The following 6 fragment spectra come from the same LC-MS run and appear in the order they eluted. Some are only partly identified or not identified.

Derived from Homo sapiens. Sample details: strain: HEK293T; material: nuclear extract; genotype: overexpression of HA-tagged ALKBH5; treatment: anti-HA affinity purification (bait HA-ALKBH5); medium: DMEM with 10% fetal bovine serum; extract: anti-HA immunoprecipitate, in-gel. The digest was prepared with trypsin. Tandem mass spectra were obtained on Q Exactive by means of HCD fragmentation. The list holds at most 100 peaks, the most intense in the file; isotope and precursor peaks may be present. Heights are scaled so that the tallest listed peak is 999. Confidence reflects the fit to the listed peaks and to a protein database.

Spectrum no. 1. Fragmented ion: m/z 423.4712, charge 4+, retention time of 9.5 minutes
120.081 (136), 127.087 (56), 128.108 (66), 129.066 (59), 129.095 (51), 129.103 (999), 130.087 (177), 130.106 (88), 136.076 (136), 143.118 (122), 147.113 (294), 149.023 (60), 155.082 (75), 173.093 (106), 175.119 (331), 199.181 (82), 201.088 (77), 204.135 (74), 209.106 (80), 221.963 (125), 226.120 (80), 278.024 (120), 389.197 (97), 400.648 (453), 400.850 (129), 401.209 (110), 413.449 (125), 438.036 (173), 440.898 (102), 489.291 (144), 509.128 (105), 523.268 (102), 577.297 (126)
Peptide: unknown

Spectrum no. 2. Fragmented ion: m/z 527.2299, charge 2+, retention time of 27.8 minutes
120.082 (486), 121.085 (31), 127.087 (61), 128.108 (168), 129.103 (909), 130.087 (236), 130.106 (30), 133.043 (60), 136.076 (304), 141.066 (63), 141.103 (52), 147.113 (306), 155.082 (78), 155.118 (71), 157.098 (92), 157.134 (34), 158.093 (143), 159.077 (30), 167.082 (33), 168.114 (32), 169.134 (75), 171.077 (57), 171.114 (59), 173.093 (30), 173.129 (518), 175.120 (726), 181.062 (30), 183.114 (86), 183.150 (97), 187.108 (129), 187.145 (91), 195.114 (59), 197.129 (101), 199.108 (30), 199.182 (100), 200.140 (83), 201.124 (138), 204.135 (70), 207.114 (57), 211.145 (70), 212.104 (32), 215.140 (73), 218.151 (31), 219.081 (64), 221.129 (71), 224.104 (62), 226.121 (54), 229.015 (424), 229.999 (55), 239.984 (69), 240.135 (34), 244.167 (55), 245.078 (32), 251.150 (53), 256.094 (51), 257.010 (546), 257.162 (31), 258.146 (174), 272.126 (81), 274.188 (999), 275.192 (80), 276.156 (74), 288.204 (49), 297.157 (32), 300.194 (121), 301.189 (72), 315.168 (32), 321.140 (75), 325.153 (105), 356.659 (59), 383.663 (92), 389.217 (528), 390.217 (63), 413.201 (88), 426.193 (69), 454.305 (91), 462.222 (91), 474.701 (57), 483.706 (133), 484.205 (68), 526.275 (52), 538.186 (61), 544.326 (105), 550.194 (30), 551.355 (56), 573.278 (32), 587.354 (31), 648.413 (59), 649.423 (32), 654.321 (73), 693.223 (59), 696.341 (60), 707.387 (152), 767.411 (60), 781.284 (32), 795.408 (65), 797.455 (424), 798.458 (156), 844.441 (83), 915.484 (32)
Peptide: none found

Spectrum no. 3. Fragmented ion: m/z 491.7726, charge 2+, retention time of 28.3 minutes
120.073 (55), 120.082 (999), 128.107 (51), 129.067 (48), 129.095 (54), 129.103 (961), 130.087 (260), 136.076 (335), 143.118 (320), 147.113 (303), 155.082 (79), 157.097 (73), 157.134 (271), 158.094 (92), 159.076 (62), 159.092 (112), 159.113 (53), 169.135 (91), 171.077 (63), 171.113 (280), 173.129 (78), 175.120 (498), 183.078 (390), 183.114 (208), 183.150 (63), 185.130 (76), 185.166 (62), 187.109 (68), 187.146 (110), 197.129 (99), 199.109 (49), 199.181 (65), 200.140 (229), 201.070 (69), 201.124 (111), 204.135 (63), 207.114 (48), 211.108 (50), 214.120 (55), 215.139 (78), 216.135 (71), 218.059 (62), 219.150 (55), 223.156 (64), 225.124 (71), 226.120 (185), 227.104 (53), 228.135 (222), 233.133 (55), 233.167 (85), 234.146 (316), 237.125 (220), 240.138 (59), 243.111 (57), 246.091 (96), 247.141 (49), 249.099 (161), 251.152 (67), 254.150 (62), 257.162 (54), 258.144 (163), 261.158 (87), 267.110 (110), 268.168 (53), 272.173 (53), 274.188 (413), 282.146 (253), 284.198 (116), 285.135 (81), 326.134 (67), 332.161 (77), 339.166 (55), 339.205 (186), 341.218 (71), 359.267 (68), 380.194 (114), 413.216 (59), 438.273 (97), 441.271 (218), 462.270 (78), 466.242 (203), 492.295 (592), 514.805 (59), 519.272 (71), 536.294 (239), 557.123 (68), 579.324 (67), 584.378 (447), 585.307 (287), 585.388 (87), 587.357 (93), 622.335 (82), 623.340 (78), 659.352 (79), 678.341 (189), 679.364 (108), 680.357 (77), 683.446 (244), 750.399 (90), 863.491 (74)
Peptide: unidentified

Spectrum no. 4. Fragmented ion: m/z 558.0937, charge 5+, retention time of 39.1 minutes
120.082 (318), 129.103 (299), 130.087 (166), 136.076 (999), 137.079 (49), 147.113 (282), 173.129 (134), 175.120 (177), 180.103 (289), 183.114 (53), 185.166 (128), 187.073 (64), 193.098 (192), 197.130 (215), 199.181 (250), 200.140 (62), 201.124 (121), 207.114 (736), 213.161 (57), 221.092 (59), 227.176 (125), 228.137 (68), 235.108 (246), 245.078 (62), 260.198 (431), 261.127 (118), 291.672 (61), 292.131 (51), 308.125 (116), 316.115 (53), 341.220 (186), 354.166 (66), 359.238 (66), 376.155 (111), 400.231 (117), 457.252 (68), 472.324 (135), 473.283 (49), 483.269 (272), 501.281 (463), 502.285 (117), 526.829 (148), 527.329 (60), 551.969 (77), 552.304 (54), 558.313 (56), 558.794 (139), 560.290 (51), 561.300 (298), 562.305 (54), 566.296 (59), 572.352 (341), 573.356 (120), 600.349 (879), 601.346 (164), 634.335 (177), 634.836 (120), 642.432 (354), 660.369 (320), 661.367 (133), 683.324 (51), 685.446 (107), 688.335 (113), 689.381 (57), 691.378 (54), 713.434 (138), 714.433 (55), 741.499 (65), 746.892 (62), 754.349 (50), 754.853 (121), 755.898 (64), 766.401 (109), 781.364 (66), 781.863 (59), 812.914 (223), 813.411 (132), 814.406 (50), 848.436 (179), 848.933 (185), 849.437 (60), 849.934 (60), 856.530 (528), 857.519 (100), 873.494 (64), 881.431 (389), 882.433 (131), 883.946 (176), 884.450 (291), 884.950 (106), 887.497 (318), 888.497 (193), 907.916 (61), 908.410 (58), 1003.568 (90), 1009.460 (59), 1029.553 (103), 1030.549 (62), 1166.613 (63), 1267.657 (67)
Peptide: RGSVTVLSGYAADEITHC(cam)IRPQDIK
Conf.: near certain
Mods: carbamidomethylation on C18 | Molecular formula: C119H196N36O39S | Explained intensity: 44% | Order taken from the database: R1-V4, S8-Y10, D13-I15, C18-D23
Identified fragments: 129.103 is y1-H2O, 130.087 is y1-NH3, 136.076 is immonium Y, 137.079 is immonium Y iso1, 147.113 is y1, 260.198 is y2, 291.672 is b6-H2O++, 292.131 is internal GYA, 308.125 is internal SGY, 316.115 is internal ADE, 400.231 is b4, 473.283 is a5, 483.269 is b5-H2O, 501.281 is b5, 502.285 is b5 iso1, 572.352 is a6, 573.356 is a6 iso1, 600.349 is b6, 634.335 is y10++, 634.836 is y10++ iso1, 713.434 is b7, 714.433 is b7 iso1, 746.892 is y12-NH3++, 812.914 is y13++, 813.411 is y13++ iso1, 848.436 is y14++, 848.933 is y14++ iso1, 849.437 is y14++ iso2, 849.934 is y14++ iso3, 883.946 is y15++, 884.450 is y15++ iso1, 884.950 is y15++ iso2, 1029.553 is y8, 1030.549 is y8 iso1, 1166.613 is y9, 1267.657 is y10

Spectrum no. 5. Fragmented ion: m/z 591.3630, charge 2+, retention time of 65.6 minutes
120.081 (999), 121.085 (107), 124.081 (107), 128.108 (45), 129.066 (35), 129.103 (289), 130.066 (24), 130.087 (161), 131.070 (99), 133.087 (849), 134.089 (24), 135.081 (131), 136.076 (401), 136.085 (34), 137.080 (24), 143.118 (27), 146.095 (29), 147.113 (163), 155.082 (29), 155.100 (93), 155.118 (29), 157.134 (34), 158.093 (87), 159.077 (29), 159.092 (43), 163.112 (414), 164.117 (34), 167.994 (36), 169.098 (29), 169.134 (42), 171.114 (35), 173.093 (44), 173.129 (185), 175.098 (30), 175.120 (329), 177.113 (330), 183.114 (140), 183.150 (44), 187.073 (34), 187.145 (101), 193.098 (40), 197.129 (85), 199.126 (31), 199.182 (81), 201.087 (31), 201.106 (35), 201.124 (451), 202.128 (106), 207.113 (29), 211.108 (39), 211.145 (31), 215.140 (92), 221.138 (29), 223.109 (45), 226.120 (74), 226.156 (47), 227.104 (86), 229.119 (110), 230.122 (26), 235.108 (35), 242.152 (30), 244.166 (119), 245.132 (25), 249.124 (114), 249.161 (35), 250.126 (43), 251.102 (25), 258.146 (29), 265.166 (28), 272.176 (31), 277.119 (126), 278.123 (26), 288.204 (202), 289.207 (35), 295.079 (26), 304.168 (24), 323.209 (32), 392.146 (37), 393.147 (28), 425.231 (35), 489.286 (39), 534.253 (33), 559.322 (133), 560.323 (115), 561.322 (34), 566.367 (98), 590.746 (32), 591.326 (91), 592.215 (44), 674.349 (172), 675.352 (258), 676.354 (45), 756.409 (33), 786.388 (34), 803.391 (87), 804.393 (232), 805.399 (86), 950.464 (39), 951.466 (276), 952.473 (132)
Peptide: unassigned

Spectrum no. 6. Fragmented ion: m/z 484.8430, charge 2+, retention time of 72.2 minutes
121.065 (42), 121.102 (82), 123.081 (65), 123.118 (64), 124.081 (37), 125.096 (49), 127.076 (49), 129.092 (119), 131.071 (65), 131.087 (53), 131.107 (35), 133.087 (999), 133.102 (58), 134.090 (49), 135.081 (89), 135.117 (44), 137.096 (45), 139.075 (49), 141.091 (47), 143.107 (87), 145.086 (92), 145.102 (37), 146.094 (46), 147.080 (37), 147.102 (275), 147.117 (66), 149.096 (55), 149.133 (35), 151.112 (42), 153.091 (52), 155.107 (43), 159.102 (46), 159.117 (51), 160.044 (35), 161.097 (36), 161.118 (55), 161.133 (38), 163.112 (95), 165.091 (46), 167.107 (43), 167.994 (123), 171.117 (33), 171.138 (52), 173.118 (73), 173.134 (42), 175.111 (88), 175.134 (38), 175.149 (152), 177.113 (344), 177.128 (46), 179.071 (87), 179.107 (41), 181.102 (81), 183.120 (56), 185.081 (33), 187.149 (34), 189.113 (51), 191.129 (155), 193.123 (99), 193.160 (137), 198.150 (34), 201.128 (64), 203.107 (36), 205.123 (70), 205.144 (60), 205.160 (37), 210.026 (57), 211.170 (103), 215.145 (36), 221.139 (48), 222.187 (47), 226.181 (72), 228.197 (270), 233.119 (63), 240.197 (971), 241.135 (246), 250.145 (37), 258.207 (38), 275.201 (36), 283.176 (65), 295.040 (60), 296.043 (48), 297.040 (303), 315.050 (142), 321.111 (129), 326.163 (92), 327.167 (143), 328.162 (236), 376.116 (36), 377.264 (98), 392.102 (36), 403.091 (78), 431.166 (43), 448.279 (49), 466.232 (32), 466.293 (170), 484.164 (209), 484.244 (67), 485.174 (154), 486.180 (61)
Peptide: unknown